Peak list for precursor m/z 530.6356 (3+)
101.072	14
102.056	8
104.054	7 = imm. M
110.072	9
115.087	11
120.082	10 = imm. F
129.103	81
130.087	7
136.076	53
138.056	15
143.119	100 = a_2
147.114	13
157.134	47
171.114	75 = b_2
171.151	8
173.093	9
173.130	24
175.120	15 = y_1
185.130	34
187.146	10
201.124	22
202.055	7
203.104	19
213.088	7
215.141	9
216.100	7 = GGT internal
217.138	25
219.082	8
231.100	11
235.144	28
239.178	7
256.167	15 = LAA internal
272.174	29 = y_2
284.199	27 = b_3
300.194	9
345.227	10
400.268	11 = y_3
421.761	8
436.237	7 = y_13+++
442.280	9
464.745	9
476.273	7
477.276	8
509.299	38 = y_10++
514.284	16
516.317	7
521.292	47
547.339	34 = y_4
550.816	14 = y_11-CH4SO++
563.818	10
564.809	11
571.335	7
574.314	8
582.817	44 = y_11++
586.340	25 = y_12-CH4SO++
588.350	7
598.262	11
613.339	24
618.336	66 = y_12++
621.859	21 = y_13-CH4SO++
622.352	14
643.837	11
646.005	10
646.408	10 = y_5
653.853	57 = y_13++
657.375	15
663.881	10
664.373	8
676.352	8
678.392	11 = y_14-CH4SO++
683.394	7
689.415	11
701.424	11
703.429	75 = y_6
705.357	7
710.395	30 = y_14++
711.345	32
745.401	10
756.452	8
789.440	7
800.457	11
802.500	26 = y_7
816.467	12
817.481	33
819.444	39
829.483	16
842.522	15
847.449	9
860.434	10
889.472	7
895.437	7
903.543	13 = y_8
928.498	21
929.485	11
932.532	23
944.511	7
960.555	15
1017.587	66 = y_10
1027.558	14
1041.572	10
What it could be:
- AVLAAM(+15.99)GGTVGVFKPR: 0.99
Mods: oxidation on M6 | Matched intensity: 43% | From protein: Adenylyl-sulfate reductase (DEACI_0465, A0A8S0XAH9) | Species: Acididesulfobacillus acetoxydans | Measured neutral mass: 1588.885 Da | Residues whose order the peaks leave open: A1-V2
Apparently also in the isolation window: ALLDRNPDPSPQDIKDGIR (4+, m/z 530.79): b_2 185.130, y_3 345.227, y_5 588.350, y_7 816.467, y_9 1041.572

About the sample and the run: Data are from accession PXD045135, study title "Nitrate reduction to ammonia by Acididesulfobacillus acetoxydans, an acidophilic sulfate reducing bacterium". Sample: Acididesulfobacillus acetoxydans. The sample: strain: DSM 29876; material: cells; medium: anoxic basal medium with glycerol and yeast extract; time: mid-exponential phase; treatment: sulfate as electron acceptor (20 mM sulfate). The protease used was trypsin. Tandem mass spectra were obtained on Orbitrap Exploris 480 by means of HCD fragmentation.